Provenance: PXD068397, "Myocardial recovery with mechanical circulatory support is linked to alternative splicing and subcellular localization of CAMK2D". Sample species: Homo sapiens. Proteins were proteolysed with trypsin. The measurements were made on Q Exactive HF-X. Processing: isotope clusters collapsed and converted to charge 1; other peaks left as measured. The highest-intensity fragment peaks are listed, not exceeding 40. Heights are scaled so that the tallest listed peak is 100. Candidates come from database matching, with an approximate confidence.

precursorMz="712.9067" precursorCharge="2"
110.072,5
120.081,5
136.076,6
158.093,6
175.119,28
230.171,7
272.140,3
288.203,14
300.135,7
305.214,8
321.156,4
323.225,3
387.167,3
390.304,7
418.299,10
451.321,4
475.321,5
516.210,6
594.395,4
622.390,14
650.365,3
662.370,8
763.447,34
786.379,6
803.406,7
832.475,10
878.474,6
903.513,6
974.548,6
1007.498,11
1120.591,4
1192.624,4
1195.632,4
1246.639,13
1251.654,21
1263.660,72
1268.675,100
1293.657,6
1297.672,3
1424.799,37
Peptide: (tmtpro)-LEDLGAALYR
Confidence: firm
Calculated monoisotopic mass: 1423.7996 Da
Precursor mass error: -0.5 ppm
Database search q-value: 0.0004
Protein's organism: Homo sapiens
What each peak is:
immonium Y: 136.076
y1-NH3+: 158.093
y1+: 175.119
intact tag: 305.214
y2-NH3+: 321.156
a1+: 390.304
b1+: 418.299
y6+: 650.365
b3+: 662.370
y7+: 763.447
b5+: 832.475
y8+: 878.474
b6+: 903.513
b7+: 974.548